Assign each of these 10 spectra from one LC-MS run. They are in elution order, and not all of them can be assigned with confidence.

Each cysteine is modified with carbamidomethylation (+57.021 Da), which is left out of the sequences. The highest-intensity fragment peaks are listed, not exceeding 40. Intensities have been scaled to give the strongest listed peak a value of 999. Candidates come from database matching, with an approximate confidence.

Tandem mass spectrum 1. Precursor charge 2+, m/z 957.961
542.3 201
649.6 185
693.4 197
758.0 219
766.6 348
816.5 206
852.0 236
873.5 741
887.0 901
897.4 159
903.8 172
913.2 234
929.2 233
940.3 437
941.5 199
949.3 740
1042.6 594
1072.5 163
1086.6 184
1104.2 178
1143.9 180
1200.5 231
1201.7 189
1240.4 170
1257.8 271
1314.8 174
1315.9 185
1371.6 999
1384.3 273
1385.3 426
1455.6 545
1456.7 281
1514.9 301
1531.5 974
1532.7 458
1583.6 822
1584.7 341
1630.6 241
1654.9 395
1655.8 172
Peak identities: y17^2+ 766.6 | y9 873.5 | y20^2+ 887.0 | p-H2O^2+ 949.3 | b13 1042.6 | y11 1086.6 | y13 1200.5 | y13 isotope 1201.7 | y14-NH3 1240.4 | y16 1371.6 | b17 1455.6 | b17 isotope 1456.7 | y17 1531.5 | y17 isotope 1532.7 | b18 1583.6 | b18 isotope 1584.7 | y18 1630.6 | b19 1654.9 | b19 isotope 1655.8
Suggested sequence: AAAAVCGGGGGGRPNMAQAGGK (99%)
Formula: C75H127N29O26S2
Taxon: Anaerotignum neopropionicum

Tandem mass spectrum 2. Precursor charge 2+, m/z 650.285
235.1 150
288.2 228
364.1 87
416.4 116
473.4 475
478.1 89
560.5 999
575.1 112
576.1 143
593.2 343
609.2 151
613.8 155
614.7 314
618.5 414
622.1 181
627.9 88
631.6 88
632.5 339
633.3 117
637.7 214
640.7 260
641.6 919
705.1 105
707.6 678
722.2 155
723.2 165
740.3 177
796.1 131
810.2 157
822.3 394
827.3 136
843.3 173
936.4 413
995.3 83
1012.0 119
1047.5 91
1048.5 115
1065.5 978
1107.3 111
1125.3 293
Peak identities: b2 235.1 | y2 288.2 | b3 364.1 | y3 416.4 | y4 473.4 | b4 478.1 | y5 560.5 | b5-H2O 575.1 | b5-NH3 576.1 | b5 593.2 | p-H2O^2+ 641.6 | y6 707.6 | b6-H2O 722.2 | b6-NH3 723.2 | b6 740.3 | b7-NH3 810.2 | y7 822.3 | b7 827.3 | y8 936.4 | y9-H2O 1047.5 | y9-NH3 1048.5 | y9 1065.5 | b10 1125.3
Suggested sequence: SM(ox)ENDFSGQIR (99%)
Formula: C52H82N16O21S
Taxon: Anaerotignum neopropionicum

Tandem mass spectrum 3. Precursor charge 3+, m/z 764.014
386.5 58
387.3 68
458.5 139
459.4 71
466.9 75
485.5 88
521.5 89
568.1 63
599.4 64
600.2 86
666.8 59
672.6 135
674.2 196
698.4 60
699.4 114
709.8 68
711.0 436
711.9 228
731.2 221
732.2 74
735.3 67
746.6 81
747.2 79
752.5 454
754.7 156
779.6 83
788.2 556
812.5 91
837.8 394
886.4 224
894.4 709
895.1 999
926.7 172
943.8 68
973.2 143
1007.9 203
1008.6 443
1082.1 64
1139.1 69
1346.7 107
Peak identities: b4-NH3 387.3 | y8^2+ 466.9 | b10^2+ 521.5 | y10^2+ 568.1 | b6-H2O 599.4 | b6-NH3 600.2 | y19^3+ 672.6 | y12^2+ 674.2 | b7-H2O 698.4 | b7-NH3 699.4 | y13^2+ 731.2 | y14^2+ 788.2 | b8-H2O 812.5 | y15^2+ 837.8 | y16^2+ 894.4 | y17^2+ 943.8 | y19^2+ 1007.9 | y12 1346.7
Suggested sequence: QFAGVNVNNPDSDDDNESKPK (99%)
Formula: C94H144N28O39
Taxon: Anaerotignum neopropionicum

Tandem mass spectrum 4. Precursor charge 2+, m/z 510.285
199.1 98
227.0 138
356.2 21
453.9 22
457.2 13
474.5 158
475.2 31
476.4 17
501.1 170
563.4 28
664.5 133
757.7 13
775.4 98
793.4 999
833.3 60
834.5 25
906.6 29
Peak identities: a2 199.1 | b2 227.0 | b3 356.2 | y8^2+ 453.9 | b4 457.2 | p-H2O^2+ 501.1 | y5 563.4 | y6 664.5 | y7-H2O 775.4 | y7 793.4 | y8 906.6
Suggested sequence: IIETSDLTK (99%)
Formula: C44H78N10O17
Taxon: Anaerotignum neopropionicum

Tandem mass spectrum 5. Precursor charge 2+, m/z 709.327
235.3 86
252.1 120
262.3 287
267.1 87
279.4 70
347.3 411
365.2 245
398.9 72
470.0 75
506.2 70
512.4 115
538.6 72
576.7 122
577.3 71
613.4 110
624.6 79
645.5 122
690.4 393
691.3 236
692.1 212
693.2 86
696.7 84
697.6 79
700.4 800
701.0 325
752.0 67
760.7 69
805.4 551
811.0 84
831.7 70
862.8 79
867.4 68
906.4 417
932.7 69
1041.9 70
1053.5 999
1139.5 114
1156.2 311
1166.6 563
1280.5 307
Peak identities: b2-NH3 235.3 | b2 252.1 | y2 262.3 | b3-H2O 347.3 | b3 365.2 | b4 512.4 | b5 613.4 | p-H2O^2+ 700.4 | y7 805.4 | y8 906.4 | y9 1053.5 | b10-NH3 1139.5 | y10 1166.6 | y11 1280.5
Suggested sequence: HNIFTPAEMDSR (99%)
Formula: C60H92N18O20S

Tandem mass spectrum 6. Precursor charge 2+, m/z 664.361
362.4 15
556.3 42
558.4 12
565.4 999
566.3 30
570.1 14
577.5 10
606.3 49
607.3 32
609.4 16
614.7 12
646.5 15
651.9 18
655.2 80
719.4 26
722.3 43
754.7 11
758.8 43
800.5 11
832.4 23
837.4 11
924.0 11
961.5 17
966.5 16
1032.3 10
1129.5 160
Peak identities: y10-H2O^2+ 556.3 | y10^2+ 565.4 | y5 606.3 | p-H2O^2+ 655.2 | y6 719.4 | b7 722.3 | y7 832.4 | b8 837.4 | b9 966.5 | y10 1129.5
Suggested sequence: VVPAELLDENTK (99%)
Formula: C58H98N14O21
Taxon: Anaerotignum neopropionicum

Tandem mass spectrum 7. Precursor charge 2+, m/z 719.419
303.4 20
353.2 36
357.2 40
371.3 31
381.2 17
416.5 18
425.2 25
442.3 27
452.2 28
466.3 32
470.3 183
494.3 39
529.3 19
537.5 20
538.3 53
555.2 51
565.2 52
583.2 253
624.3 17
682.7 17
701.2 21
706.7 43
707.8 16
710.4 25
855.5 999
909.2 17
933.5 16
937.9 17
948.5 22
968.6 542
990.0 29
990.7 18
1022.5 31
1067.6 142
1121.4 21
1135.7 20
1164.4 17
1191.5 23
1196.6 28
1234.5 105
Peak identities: y3 303.4 | b4-H2O 353.2 | b4 371.3 | a5 442.3 | b5-H2O 452.2 | b5 470.3 | y5 529.3 | a6 555.2 | b6-H2O 565.2 | b6 583.2 | p-H2O^2+ 710.4 | y8 855.5 | y9 968.6 | b10 1022.5 | y10 1067.6 | b11 1135.7 | y11 1196.6 | b12 1234.5
Suggested sequence: IGAEVLPNDILVGK (99%)
Formula: C65H112N16O20
Taxon: Anaerotignum neopropionicum

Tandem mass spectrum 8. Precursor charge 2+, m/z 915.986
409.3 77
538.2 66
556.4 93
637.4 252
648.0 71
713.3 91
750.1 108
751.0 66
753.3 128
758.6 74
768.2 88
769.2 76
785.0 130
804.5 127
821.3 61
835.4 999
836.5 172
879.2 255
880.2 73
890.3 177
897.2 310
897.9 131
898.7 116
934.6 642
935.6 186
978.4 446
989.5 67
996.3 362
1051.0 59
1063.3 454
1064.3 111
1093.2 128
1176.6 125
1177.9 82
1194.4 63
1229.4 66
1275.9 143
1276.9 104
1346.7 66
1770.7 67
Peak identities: b7-H2O 538.2 | b7 556.4 | b8-H2O 637.4 | b9 768.2 | y7 835.4 | y7 isotope 836.5 | b10 897.2 | y8 934.6 | y8 isotope 935.6 | b11-H2O 978.4 | b11 996.3 | y9 1063.3 | y9 isotope 1064.3 | y10 1176.6 | y11 1275.9 | y11 isotope 1276.9 | y12 1346.7
Suggested sequence: GAAATIAVLEVPFEEASR (90%)
Formula: C81H131N21O27
Taxon: Anaerotignum neopropionicum

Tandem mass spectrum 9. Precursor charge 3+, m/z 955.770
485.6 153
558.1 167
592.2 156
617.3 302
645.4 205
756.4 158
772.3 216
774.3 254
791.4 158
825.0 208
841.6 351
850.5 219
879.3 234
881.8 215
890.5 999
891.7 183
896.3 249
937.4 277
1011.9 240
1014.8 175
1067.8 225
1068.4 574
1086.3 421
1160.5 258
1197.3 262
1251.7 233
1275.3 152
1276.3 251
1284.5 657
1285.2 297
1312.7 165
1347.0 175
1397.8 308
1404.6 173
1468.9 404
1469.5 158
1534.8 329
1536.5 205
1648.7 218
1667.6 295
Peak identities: y14^2+ or b14^2+ 791.4 | y15^2+ 841.6 | y7-NH3 879.3 | y16^2+ 890.5 | y7 896.3 | b8-H2O 937.4 | b9 1086.3 | y10 1197.3 | y22^2+ 1251.7 | y11 1284.5 | b12 or y12 1397.8 | b13 or y13 1468.9
Suggested sequence: YSIADYELMPTIAISDADMM(ox)MDQPK (30%); or YSIADYELMPTIAISDADMMM(ox)DQPK (30%); or YSIADYELMPTIAISDADM(ox)MMDQPK (30%)
Taxon: Anaerotignum neopropionicum

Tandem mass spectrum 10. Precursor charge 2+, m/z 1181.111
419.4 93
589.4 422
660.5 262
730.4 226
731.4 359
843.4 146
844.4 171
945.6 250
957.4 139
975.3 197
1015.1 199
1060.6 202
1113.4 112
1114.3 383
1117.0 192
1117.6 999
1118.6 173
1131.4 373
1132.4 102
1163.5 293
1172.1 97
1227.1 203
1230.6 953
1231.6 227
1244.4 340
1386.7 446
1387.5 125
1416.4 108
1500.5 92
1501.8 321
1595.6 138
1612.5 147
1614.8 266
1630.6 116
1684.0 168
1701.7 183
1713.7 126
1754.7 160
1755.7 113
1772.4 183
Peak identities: y3 419.4 | y5 589.4 | y6 660.5 | b6-NH3 730.4 | y7 731.4 | b7-NH3 843.4 | y8 844.4 | y9 945.6 | b8-H2O 957.4 | b8 975.3 | y10 1060.6 | b10-H2O 1113.4 | y21^2+ 1117.0 | y11 1117.6 | y11 isotope 1118.6 | b10 1131.4 | b10 isotope 1132.4 | p-H2O^2+ 1172.1 | y12 1230.6 | y12 isotope 1231.6 | b11 1244.4 | y14 1386.7 | y14 isotope 1387.5 | y15 1501.8 | y16 1614.8 | b16-H2O 1684.0 | b16 1701.7 | y17 1713.7 | b17-H2O 1754.7 | b17-H2O isotope 1755.7
Suggested sequence: QQVYEVLDGVLGDTLAAGLEDR (90%)
Formula: C102H165N27O37
Taxon: Anaerotignum neopropionicum

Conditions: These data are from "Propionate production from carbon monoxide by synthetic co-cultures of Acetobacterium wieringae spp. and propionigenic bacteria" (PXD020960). The study's record names Acetobacterium wieringae and Anaerotignum neopropionicum DSM 3847. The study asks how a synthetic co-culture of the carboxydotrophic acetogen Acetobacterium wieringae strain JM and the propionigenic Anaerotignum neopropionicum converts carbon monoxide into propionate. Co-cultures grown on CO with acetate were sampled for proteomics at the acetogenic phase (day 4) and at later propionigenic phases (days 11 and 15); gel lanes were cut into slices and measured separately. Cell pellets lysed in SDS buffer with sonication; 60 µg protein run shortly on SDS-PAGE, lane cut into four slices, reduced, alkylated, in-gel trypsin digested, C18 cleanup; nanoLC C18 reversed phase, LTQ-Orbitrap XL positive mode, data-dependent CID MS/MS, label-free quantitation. Conditions of this sample: strain: Acetobacterium wieringae strain JM + Anaerotignum neopropionicum DSM 3847; material: cell pellet; treatment: carbon monoxide with 20 mM acetate; medium: basal medium with 1 mM formate, 0.1 g/L yeast extract, 20 mM acetate, CO/N2/CO2 (50:30:20) headspace; time: day 15; extract: SDS lysate, in-gel trypsin digest; fraction: gel slice 1. Digestion: trypsin. Fragment ions were generated by CID. Fragments were measured at unit resolution, so match them within 0.5 m/z.